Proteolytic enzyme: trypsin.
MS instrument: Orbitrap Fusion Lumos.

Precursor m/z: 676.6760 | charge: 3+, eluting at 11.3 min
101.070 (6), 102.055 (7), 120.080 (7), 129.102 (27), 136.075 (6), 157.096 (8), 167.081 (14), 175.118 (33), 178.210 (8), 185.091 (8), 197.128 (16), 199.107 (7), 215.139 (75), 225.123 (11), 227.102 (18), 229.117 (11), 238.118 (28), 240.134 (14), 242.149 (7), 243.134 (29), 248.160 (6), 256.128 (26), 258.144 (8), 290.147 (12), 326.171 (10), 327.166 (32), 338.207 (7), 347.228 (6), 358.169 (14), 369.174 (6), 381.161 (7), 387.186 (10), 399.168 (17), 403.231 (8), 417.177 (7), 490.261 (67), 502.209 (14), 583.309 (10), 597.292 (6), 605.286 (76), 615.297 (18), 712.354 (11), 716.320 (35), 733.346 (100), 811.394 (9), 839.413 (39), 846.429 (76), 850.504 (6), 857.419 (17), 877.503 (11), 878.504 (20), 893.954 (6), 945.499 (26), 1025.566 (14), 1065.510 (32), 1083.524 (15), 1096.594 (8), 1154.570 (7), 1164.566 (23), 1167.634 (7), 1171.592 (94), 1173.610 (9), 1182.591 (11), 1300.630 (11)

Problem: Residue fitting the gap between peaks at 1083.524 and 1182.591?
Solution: gap=99.067; residue=valine (V); residue mass=99.068

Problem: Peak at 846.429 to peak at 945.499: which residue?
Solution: The match is valine (V): gap 99.070, residue mass 99.068.

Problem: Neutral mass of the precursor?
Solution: 2027.006 Da [(m/z − 1.00728) × 3].

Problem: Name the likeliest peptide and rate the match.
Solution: ELLDEKEPEVLQDSLDR
Confidence: 99%

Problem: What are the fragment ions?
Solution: 733.35 is y6 | 1171.59 is y10 | 846.43 is y7 | 605.29 is y5 | 215.14 is a2 | 490.26 is y4 | 839.41 is b7-H2O | 716.32 is y6-NH3 | 175.12 is y1 | 1065.51 is b9-H2O | 243.13 is b2 | 945.50 is y8 | 1164.57 is b10-H2O | 227.10 is internal-EP | 857.42 is b7 | 1083.52 is b9 | 240.13 is internal-EK-H2O | 358.17 is y6-H2O(2+) | 290.15 is y2 | 225.12 is b2-H2O | 1182.59 is b10 | 1300.63 is y11 | 229.12 is internal-LD | 387.19 is internal-EKE | 326.17 is internal-PEV | 403.23 is y3 | 258.14 is internal-EK | 242.15 is internal-LQ | 1154.57 is y10-NH3 | 102.06 is a1 | 199.11 is internal-EP-CO | 338.21 is b3-H2O | 369.17 is internal-EKE-H2O | 101.07 is imm. Q

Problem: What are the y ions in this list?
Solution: y1, y2, y3, y4, y5, y6, y7, y8, y10 and y11.

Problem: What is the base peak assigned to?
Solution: That peak, m/z 733.346, is y6: the last 6 residues (QDSLDR), charge 1+.

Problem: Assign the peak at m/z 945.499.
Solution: The peak at m/z 945.499 is y8: the last 8 residues (VLQDSLDR), charge 1+.

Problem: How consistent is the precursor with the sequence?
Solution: The theoretical m/z is 676.6759, which gives an error of +0.1 ppm.